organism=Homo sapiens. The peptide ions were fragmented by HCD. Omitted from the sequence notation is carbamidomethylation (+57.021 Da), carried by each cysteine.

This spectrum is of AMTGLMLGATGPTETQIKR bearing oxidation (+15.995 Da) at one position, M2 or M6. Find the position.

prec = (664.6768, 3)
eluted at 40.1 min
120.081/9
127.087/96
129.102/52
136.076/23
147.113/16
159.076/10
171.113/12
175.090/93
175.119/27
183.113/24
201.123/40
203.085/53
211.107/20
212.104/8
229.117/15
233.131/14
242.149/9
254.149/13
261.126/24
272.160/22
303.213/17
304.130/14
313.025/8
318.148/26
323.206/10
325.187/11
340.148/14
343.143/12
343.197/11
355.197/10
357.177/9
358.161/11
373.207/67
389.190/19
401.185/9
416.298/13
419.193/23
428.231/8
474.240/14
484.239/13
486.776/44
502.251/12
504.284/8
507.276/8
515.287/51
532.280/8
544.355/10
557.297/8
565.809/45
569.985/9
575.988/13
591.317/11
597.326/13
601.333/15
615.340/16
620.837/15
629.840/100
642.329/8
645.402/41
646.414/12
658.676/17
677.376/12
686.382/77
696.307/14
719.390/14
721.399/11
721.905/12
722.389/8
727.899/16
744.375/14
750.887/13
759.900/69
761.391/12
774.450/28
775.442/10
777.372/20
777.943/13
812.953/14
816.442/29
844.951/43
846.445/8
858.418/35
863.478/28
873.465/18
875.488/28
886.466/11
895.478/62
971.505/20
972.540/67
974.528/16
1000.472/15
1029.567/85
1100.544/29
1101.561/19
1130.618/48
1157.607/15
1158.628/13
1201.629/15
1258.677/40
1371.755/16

Take b2 at 203.085, y14 2+ at 759.900 and y17 2+ at 895.478: this evidence fits M6 and not M2. The residue carrying it is M6: AMTGLM(+15.99)LGATGPTETQIKR.

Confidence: 99%
Fragment assignments:
mz,ion
159.076,TG internal
171.113,GL internal
175.090,a2
175.119,y1
203.085,b2
233.131,LM(+15.99)-CO internal
242.149,QI internal
254.149,TGL-H2O internal
261.126,LM(+15.99) internal
272.160,TGL internal
303.213,y2
304.130,b3
318.148,GLM(+15.99) internal
323.206,y5 2+
325.187,TQI-H2O internal
343.143,b4-H2O
343.197,TQI internal
357.177,TGPT internal
416.298,y3
419.193,TGLM(+15.99) internal
474.240,b5
486.776,y8 2+
515.287,y9 2+
544.355,y4
557.297,y10-NH3 2+
565.809,y10 2+
601.333,y11 2+
620.837,y12-H2O 2+
629.840,y12 2+
645.402,y5
658.676,parent-H2O 3+
677.376,y13-H2O 2+
686.382,y13 2+
727.899,y14-CH4SO 2+
750.887,y14-H2O 2+
759.900,y14 2+
774.450,y6
812.953,y16-CH4SO 2+
816.442,y15 2+
844.951,y16 2+
863.478,y17-CH4SO 2+
875.488,y7
886.466,y17-H2O 2+
895.478,y17 2+
972.540,y8
1029.567,y9
1130.618,y10
1258.677,y12
1371.755,y13